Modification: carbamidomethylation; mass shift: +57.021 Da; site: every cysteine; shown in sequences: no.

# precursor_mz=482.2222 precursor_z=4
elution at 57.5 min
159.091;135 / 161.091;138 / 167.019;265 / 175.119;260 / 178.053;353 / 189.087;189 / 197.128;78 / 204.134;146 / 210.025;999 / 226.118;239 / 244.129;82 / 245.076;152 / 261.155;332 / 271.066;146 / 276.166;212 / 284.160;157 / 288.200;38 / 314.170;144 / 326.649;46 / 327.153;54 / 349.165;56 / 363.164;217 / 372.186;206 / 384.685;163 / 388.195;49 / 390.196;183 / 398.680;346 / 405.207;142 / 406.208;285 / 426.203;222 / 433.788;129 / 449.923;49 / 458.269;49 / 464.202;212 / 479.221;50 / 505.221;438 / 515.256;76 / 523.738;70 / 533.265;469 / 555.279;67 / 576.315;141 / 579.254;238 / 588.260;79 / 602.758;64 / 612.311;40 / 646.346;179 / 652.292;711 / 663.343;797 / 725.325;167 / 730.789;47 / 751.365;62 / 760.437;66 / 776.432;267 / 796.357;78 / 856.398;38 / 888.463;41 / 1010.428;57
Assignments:
y_2 261.155
y_3 390.196
y_4 505.221
y_5 652.292
y_5^2 326.649
y_6 751.365
b_5 588.260
b_6 725.325
b_6^2 363.164
b_7 796.357
b_7^2 398.680
b_8^2 464.202
y_2-17 244.129
y_3-18 372.186
b_10-18^2 579.254
Proposed peptide: SDKEQHAMFTVFDENK (0.99)
Mods: none
Molecular formula: C83H124N22O29S
Theoretical neutral mass: 1924.8625 Da
Share of listed intensity explained: 32%
Backbone bonds with an ion: 9 of 15
Organism: Salmo salar
Order not fixed by the main ion series: S1-Q5, F9-T10, N15-K16
Probable co-eluting peptide: IAELENQLQETR (3+, m/z 481.92): y_1 175.119, y_2 276.166, b_3 314.170, y_3 405.207, y_4 533.265, y_5 646.346

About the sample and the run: The origin of the sample is Salmo salar. Conditions of this sample: material: blood plasma. Protein digestion was performed with trypsin. MS used: Q Exactive.